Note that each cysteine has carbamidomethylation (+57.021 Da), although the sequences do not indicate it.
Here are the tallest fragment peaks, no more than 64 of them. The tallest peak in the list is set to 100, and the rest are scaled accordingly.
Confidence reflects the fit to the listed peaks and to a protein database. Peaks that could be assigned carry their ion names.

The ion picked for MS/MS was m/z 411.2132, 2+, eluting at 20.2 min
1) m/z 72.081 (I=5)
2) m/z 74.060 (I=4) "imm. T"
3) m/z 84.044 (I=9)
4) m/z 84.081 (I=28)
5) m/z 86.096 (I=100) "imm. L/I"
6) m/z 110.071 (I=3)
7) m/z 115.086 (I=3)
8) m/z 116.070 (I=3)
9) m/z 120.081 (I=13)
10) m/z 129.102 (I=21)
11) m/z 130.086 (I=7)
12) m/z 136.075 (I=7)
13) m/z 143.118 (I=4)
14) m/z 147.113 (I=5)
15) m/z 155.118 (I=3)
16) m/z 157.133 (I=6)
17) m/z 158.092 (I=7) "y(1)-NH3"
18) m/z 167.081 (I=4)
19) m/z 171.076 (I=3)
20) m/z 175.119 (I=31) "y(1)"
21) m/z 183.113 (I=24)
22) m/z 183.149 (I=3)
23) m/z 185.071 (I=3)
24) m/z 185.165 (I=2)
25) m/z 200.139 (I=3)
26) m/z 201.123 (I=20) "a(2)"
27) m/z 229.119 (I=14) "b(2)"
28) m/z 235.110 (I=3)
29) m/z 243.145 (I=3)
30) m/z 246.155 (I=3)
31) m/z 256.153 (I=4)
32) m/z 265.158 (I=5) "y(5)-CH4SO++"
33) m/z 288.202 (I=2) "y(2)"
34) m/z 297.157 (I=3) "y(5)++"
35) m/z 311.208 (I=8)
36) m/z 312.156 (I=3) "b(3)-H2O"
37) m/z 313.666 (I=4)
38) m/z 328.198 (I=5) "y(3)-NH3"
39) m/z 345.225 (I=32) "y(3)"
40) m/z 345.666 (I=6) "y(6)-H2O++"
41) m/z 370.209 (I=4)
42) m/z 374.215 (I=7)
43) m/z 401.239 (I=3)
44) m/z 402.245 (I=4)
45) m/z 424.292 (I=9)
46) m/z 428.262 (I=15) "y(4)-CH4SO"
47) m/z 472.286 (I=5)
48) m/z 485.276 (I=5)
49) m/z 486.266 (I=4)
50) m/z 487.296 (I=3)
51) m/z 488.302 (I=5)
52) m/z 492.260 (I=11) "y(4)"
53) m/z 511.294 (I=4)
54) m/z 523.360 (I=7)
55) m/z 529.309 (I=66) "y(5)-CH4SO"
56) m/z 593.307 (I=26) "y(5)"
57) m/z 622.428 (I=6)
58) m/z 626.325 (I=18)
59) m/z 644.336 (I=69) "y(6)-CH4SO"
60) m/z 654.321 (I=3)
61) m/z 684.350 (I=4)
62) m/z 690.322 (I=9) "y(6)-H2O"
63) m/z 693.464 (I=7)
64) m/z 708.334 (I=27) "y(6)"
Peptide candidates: {"LDTM(+15.99)GIR": 0.99}
Mods: oxidation on M4
Calculated monoisotopic mass: 820.4113 Da
Share of listed intensity explained: 62%
Bonds covered: 6 of 6
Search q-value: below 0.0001
Organism: Pisum sativum
Stretches of unproven order: none

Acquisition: Source organism: Lathyrus oleraceus. Experimental condition: material: chloroplast membrane fraction; extract: sucrose gradient membrane fraction, in-gel tryptic digest. Proteolysis was carried out with trypsin. Instrument = Orbitrap Eclipse.